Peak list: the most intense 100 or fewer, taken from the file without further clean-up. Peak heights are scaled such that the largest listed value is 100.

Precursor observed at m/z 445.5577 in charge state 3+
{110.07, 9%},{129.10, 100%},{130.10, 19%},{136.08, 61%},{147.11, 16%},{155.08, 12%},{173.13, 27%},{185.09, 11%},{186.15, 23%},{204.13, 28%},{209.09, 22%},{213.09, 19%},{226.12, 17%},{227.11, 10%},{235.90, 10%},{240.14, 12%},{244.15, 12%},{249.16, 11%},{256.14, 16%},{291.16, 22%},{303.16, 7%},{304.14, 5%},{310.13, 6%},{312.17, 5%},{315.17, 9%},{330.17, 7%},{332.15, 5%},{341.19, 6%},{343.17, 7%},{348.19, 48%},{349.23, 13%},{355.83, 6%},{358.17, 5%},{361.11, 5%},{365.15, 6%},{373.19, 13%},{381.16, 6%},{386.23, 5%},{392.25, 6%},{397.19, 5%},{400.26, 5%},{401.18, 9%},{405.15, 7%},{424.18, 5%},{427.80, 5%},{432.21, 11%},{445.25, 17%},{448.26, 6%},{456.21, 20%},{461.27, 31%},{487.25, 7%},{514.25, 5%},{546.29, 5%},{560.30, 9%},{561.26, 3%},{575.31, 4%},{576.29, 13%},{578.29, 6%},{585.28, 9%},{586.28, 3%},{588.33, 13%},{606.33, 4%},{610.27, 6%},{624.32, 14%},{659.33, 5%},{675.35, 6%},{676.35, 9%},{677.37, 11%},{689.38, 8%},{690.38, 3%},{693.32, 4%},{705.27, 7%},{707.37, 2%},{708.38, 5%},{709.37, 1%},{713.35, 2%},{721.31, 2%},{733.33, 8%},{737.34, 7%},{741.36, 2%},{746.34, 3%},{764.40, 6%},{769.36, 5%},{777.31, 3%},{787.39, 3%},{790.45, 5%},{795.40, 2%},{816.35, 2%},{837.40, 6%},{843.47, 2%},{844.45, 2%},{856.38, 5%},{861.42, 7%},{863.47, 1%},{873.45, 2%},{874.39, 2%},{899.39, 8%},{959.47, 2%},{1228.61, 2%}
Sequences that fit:
  DKPDPGTYIGSGK (0.99)
Modifications: none
Chemical formula: C58H91N15O21
Monoisotopic mass: 1333.6514 Da
Matched intensity: 31%
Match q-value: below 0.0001
Protein: GTPase HflX (hflX, Q8NP76)
Residues: 104-116
Taxon: Corynebacterium glutamicum
Measured neutral mass: 1333.651 Da
Residues whose order the peaks leave open: D1-D4, P5-G6
Peak assignments:
immonium Y 136.08
y1 147.11
y2 204.13
b2-H2O 226.12
y3 291.16
internal-IGSG 315.17
y4-H2O 330.17
y4 348.19
b4 456.21
y5 461.27
b10-NH3(2+) 514.25
y6-H2O 606.33
b6 610.27
y6 624.32
b7-H2O 693.32
y7-H2O 707.37
y8-H2O 764.40
b8-H2O 856.38
b8 874.39

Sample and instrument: Sample from Corynebacterium glutamicum ATCC 13032. Sample conditions: strain: ATCC 13032; genotype: wild type; material: cells; medium: glucose minimal medium; time: late exponential phase; treatment: regular iron; dose: 36 µM iron. Protein cleavage by trypsin. Spectra from TripleTOF 6600.